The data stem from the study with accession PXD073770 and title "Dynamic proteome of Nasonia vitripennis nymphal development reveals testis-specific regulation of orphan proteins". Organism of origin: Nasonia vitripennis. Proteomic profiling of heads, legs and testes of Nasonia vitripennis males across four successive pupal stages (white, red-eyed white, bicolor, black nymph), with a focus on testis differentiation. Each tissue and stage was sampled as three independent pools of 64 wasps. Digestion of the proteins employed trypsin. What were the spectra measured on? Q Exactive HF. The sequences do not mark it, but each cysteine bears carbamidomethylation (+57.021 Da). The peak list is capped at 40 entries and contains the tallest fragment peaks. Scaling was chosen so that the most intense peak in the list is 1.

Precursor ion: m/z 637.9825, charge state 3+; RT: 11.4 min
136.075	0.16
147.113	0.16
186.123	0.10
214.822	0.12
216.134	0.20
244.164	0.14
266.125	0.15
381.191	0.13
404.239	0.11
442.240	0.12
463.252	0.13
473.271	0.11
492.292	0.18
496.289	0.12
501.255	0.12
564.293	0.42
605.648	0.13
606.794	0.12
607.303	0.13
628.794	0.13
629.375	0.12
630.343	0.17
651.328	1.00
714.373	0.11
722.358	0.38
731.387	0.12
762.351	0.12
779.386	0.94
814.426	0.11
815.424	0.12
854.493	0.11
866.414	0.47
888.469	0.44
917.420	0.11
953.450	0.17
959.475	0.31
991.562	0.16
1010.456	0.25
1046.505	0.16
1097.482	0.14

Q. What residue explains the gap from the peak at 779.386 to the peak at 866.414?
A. Spacing 87.028 -> serine (S), residue mass 87.032.

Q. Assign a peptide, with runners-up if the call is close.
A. SKGTVGPSTSGSSGASTSSAAK 99%

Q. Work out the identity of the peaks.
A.
651.328  y7
779.386  y9
866.414  y10
564.293  y6
722.358  y8
959.475  b11
1010.456  y12
216.134  b2
953.450  y11
147.113  y1
1046.505  b12
463.252  y5
381.191  y9-18^2
815.424  b9
762.351  y9-17
473.271  b5
714.373  b8
186.123  internal KG

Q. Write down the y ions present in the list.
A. y1, y5, y6, y7, y8, y9, y10, y11 and y12.